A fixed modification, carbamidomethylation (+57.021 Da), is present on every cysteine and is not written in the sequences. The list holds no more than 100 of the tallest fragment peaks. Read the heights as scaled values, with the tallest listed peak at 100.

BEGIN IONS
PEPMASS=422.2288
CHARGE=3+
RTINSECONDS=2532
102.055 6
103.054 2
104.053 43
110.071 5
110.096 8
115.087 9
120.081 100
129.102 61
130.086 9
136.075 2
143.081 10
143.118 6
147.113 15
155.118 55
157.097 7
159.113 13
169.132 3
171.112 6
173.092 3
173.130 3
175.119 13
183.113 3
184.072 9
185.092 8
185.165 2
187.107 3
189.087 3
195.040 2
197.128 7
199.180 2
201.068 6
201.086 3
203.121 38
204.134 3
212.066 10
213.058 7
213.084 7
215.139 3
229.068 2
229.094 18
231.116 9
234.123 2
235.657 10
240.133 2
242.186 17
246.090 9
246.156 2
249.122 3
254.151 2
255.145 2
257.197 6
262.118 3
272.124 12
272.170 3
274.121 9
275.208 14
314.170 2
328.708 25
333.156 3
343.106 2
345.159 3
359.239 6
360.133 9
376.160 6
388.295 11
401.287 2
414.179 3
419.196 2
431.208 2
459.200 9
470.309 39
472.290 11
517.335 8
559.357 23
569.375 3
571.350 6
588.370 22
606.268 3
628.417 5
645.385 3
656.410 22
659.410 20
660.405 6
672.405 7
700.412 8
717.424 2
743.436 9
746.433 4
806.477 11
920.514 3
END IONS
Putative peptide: VMNNFAAELKK [secure]
Elemental formula: C56H93N15O16S
Mass error: +0.0 ppm
Share of listed intensity explained: 47%
Organism: Dreissena polymorpha
Precursor neutral mass: 1263.665 Da
Residues the ladder does not order: V1-M2
Peak assignments: 102.055 = immonium E, 104.053 = immonium M, 120.081 = immonium F, 129.102 = y1-H2O, 130.086 = y1-NH3, 147.113 = y1, 203.121 = a2, 231.116 = b2, 257.197 = y2-H2O, 272.124 = internal-AAE, 275.208 = y2, 314.170 = internal-AEL, 333.156 = internal-NFA, 345.159 = b3, 360.133 = internal-MNN, 376.160 = internal-NNF, 388.295 = y3, 431.208 = a4, 459.200 = b4, 517.335 = y4, 571.350 = y5-NH3, 588.370 = y5, 606.268 = b5, 659.410 = y6, 806.477 = y7, 920.514 = y8

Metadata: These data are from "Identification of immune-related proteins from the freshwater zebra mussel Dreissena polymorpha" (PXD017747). The sample is from Dreissena polymorpha. Cleavage enzyme: trypsin. Mass spectrometer used: Q Exactive HF.